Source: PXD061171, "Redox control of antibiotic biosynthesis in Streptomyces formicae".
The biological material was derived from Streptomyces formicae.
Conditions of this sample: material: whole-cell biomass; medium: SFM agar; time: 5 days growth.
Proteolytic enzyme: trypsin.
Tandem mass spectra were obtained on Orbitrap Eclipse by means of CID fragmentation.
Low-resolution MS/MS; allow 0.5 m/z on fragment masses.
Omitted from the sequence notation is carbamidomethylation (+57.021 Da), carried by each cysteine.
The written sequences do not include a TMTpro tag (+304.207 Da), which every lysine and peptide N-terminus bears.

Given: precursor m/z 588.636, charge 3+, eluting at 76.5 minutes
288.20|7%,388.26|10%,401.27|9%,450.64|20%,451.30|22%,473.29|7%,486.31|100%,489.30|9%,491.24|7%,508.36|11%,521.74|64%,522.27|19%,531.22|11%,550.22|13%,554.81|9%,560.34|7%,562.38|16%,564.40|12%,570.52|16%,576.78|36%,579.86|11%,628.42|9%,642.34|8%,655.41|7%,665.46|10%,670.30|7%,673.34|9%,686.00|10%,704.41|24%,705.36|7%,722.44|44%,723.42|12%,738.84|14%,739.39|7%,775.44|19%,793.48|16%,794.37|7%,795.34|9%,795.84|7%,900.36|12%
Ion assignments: y(2) +LR = 288.20, y(3) +L = 401.27, y(4) +Y = 564.40, y(5) +T = 665.46, y(6) +G = 722.44, y(7) +A = 793.48, b(3) +MYA = 670.30, b(5) +DD = 900.36, b(6)(2+) +A = 486.31, b(7)(2+) +A = 521.74, b(8)(2+) +G = 550.22, b(11)(2+) +TYL = 738.84, b(12)(2+) +L = 795.34, y(6)-H2O = 704.41, y(7)-H2O = 775.44, y(7)-H2O(2+) = 388.26, b(10)-H2O(2+) = 673.34, a(3) = 642.34, y(6)-H2O isotope = 705.36, y(6) isotope = 723.42, y(7) isotope = 794.37
Putative peptide: MYADDAAGTYLLR (confident)
Molecular formula: C72[13C]7H123N17[15N]2O24S; Calculated mass: 1762.8885 Da; Intensity explained: 63%; Bonds covered: 9 of 12; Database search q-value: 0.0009